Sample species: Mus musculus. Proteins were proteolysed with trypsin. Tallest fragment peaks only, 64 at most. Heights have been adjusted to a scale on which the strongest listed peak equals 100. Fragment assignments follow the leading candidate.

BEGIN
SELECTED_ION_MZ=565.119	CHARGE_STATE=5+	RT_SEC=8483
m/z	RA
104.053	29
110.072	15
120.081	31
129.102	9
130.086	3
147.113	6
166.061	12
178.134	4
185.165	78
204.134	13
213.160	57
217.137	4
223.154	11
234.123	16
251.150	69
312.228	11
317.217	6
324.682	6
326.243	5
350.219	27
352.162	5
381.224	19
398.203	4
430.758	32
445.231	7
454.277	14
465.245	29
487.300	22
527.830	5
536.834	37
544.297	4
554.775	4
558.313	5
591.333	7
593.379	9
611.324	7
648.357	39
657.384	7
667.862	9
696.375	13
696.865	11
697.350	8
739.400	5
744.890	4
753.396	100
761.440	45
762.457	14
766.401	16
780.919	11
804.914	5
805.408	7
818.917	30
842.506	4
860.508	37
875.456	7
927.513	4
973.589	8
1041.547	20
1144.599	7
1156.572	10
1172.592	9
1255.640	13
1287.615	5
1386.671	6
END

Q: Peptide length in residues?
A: 25 residues long.

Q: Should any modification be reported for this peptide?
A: No, none.

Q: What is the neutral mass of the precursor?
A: It comes to 2820.559 Da, via (m/z − 1.00728) × 5.

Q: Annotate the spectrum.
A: 147.113 = y1 +K, 204.134 = y2 +G, 317.217 = y3 +L, 454.277 = y4 +H, 591.333 = y5 +H, 648.357 = y6 +G, 324.682 = y6(2+), 761.440 = y7 +L, 381.224 = y7(2+), 860.508 = y8 +V, 430.758 = y8(2+), 973.589 = y9 +I, 487.300 = y9(2+), 536.834 = y10(2+) +V, 593.379 = y11(2+) +I, 251.150 = b2 +LH, 350.219 = b3 +V, 465.245 = b4 +D, 554.775 = b9(2+), 611.324 = b10(2+) +L, 667.862 = b11(2+) +L, 696.375 = b12(2+) +G, 753.396 = b13(2+) +N, 818.917 = b14(2+) +M, 875.456 = b15(2+) +I, 129.102 = y1-18, 130.086 = y1-17, 744.890 = b13-17(2+), 223.154 = a2, 185.165 = IV-28 internal, 213.160 = IV internal, 312.228 = VIV internal, 326.243 = IVI internal, 352.162 = HVD internal, 445.231 = LGHH internal, 104.053 = M immonium, 110.072 = H immonium, 120.081 = F immonium

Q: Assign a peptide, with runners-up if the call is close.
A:
1. LHVDPENFRLLGNMIVIVLGHHLGK (99%)